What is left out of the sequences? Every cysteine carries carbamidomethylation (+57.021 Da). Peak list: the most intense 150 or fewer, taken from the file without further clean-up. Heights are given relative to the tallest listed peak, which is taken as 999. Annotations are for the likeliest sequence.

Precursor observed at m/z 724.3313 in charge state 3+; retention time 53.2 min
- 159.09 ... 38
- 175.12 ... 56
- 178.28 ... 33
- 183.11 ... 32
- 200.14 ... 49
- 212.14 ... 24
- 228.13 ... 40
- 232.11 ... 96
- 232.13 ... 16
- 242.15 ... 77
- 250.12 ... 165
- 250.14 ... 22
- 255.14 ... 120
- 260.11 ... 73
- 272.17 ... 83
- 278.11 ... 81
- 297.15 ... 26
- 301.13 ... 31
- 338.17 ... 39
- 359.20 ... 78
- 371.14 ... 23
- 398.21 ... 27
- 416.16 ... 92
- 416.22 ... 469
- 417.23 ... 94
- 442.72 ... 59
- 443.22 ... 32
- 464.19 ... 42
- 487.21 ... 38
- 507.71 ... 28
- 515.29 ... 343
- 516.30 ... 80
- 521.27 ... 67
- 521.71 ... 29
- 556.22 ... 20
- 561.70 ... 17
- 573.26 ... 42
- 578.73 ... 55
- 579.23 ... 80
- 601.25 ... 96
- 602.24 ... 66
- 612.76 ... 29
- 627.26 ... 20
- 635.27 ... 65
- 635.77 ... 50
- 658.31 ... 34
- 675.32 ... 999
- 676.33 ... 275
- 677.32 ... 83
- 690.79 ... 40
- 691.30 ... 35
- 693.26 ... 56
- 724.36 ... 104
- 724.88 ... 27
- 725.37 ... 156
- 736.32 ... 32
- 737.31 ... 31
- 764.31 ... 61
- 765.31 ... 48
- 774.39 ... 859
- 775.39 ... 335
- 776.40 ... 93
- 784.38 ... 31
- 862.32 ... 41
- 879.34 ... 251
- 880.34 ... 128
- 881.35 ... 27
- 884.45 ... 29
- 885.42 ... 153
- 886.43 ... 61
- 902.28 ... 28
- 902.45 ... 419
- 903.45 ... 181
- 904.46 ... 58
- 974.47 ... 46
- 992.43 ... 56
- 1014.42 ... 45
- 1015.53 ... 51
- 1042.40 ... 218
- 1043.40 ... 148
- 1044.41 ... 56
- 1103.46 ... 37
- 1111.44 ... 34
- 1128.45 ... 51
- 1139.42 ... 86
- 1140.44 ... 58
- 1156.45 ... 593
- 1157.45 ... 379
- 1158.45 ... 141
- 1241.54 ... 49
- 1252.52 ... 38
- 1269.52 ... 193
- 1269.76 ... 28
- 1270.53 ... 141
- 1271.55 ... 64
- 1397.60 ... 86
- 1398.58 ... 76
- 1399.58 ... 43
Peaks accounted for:
| m/z | ion |
|---|---|
| 675.32 | y6 |
| 774.39 | y7 |
| 1156.45 | b8 |
| 416.22 | y4 |
| 902.45 | y8 |
| 1157.45 | b8 iso1 |
| 515.29 | y5 |
| 775.39 | y7 iso1 |
| 676.33 | y6 iso1 |
| 879.34 | b6 |
| 1042.40 | b7 |
| 1269.52 | b9 |
| 903.45 | y8 iso1 |
| 250.12 | a2 |
| 885.42 | y8-NH3 |
| 1043.40 | b7 iso1 |
| 1270.53 | b9 iso1 |
| 1158.45 | b8 iso2 |
| 880.34 | b6 iso1 |
| 255.14 | y2-NH3 |
| 601.25 | b4 |
| 417.23 | y4 iso1 |
| 776.40 | y7 iso2 |
| 416.16 | internal-HYD |
| 1139.42 | b8-NH3 |
| 1397.60 | b10 |
| 272.17 | y2 |
| 278.11 | b2 |
| 516.30 | y5 iso1 |
| 359.20 | y3 |
| 242.15 | internal-LQ |
| 260.11 | b2-H2O |
| 635.27 | b9^2 |
| 886.43 | y8-NH3 iso1 |
| 764.31 | b5 |
| 442.72 | y8-H2O^2 |
| 904.46 | y8 iso2 |
| 1044.41 | b7 iso2 |
| 175.12 | y1 |
| 578.73 | b8^2 |
| 1015.53 | y9 |
| 1128.45 | a8 |
| 635.77 | b9^2 iso1 |
| 200.14 | internal-NL-CO |
| 1241.54 | a9 |
| 464.19 | b3 |
| 573.26 | a4 |
| 862.32 | b6-NH3 |
| 228.13 | internal-NL |
| 690.79 | b10-NH3^2 |
| 338.17 | y6^2 |
| 1252.52 | b9-NH3 |
| 487.21 | internal-YWH |
| 159.09 | imm. W |
| 736.32 | a5 |
| 443.22 | y8-H2O^2 iso1 |
| 301.13 | b4^2 |
| 884.45 | y8-H2O |
| 521.71 | b7^2 |
| 881.35 | b6 iso2 |
| 398.21 | y4-H2O |
Assignment: NYWHYDYNLQVCVGSPR
Assignment confidence: almost certain, 99%
Modified residues: only the fixed ones; Molecular formula: C98H135N27O28S; Monoisotopic mass: 2169.9691 Da; Share of listed intensity explained: 84%; Bond coverage: 15 of 16; From protein: Mast cell protease 4 (Mcpt4, P21812); Location: 176-192; Taxon: Mus musculus; Residues the ladder does not order: N1-Y2

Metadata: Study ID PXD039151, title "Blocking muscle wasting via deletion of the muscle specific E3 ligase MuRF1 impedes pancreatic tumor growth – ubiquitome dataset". This one is from Mus musculus. Conditions of this sample: material: tibialis anterior muscle (pooled); extract: diGly (K-ε-GG) ubiquitin remnant peptide enrichment. The protein sample was treated with trypsin for digestion. Peptides were fragmented with HCD and the spectra were recorded on Orbitrap Fusion Lumos.